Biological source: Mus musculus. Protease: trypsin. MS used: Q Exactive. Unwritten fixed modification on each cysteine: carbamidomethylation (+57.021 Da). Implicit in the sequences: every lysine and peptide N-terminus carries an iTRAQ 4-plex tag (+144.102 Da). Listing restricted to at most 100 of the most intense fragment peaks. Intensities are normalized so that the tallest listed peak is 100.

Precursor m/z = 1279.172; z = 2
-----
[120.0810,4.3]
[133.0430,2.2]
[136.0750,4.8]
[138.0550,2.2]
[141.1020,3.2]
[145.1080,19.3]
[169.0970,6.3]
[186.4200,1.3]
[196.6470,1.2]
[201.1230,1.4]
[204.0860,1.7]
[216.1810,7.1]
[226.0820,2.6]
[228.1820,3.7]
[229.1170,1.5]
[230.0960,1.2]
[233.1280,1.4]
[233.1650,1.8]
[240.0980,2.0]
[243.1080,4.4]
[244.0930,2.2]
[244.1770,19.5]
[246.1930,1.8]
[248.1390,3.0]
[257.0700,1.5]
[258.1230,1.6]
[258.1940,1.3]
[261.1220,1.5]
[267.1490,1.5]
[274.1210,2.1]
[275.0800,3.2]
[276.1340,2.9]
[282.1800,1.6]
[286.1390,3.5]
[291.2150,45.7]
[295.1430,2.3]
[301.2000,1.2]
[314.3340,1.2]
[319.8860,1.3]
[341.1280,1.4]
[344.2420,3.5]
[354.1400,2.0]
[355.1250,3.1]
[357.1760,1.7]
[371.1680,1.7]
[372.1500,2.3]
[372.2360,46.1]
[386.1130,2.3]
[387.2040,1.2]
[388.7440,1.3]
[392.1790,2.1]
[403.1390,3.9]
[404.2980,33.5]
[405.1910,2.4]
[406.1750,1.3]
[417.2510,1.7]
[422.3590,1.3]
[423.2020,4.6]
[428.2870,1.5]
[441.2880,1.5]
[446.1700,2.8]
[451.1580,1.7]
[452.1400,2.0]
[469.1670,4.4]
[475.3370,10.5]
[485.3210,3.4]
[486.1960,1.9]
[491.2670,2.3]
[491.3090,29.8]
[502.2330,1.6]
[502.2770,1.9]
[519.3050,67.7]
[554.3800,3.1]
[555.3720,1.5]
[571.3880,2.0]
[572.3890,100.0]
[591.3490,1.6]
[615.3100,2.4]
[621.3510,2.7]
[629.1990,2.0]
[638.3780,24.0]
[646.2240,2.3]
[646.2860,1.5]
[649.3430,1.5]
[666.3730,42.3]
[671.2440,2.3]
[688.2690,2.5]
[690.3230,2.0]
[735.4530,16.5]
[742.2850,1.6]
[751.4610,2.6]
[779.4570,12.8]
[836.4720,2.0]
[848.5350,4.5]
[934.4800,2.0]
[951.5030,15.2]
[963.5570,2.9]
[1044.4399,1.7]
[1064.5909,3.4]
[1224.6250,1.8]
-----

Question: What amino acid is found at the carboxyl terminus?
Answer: That is lysine (K).

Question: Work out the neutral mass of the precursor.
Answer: The expression (m/z − 1.00728) × 2 evaluates to 2556.329 Da.

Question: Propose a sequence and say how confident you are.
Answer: VQFFIGDLCNQQDLYPALK [secure]

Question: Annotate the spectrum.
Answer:
120.0810	imm F
133.0430	imm C(cam)
136.0750	imm Y
141.1020	int(PA-CO)
145.1080	tag ion
169.0970	int(PA)
201.1230	int(DL-CO)
216.1810	a1
229.1170	int(DL)
233.1280	int(YP-CO)
243.1080	int(NQ)
244.0930	int(QD)
244.1770	b1
248.1390	int(QF-CO)
261.1220	int(YP)
267.1490	int(FF-CO)
274.1210	int(LC)
275.0800	int(CN)
276.1340	int(QF)
282.1800	int(PAL)
286.1390	int(IGD)
291.2150	y1
295.1430	int(FF)
344.2420	a2
357.1760	int(QDL)
371.1680	int(NQQ)
372.1500	int(QQD)
372.2360	b2
392.1790	int(DLY)
403.1390	int(CNQ)
404.2980	y2
423.2020	int(QFF)
446.1700	int(GDLC)
475.3370	y3
486.1960	int(NQQD)
491.3090	a3
502.2770	b3-NH3
519.3050	b3
554.3800	y4-H2O
572.3890	y4
638.3780	a4
649.3430	b4-NH3
666.3730	b4
735.4530	y5
751.4610	a5
779.4570	b5
836.4720	b6
848.5350	y6
934.4800	b7-NH3
951.5030	b7
963.5570	y7
1064.5909	b8
1224.6250	b9

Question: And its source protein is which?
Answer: Sterol-4-alpha-carboxylate 3-dehydrogenase, decarboxylating (Nsdhl, Q9R1J0), residues 67 to 85.